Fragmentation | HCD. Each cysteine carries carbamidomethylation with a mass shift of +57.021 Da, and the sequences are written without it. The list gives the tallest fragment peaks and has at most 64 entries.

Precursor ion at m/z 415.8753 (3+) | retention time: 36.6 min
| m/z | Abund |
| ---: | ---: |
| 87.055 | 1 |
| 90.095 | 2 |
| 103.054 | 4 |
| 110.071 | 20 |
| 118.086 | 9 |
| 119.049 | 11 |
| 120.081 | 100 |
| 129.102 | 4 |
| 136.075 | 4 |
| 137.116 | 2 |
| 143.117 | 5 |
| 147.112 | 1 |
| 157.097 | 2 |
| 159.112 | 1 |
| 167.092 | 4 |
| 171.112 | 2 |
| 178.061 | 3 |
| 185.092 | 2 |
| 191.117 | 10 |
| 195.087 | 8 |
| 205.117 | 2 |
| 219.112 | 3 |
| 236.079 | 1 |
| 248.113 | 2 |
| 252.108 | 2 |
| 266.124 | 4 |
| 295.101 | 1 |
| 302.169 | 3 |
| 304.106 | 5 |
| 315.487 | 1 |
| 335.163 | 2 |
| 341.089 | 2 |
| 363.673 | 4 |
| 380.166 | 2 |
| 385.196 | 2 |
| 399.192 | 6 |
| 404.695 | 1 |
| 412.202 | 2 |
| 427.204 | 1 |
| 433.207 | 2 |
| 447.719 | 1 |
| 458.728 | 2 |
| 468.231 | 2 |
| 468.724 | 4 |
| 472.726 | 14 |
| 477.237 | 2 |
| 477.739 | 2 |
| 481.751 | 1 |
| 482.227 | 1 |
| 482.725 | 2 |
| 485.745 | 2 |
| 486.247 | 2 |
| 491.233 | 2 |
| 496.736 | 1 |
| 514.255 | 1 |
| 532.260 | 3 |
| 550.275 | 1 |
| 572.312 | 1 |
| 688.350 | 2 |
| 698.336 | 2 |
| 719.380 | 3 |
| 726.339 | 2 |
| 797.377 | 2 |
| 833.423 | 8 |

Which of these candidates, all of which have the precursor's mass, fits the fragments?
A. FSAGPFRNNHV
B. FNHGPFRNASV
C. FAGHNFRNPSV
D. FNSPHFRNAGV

Selected: C, FAGHNFRNPSV. Matched ions (b and y): 1 for A, 3 for B, 10 for C and 1 for D.

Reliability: 99%
Fragment annotation:
120.081 immonium F
110.071 immonium H
472.726 b8^2
191.117 a2
118.086 y1
833.423 y7
195.087 int. GH
167.092 int. GH-28
266.124 int. AGH
219.112 b2
719.380 y6
532.260 int. NFRN
302.169 y3
486.247 y8^2 M+1
485.745 y8^2
380.166 int. AGHN
205.117 y2
252.108 int. HN
157.097 int. PS-28
185.092 int. PS
572.312 y5
87.055 immonium N
514.255 y9^2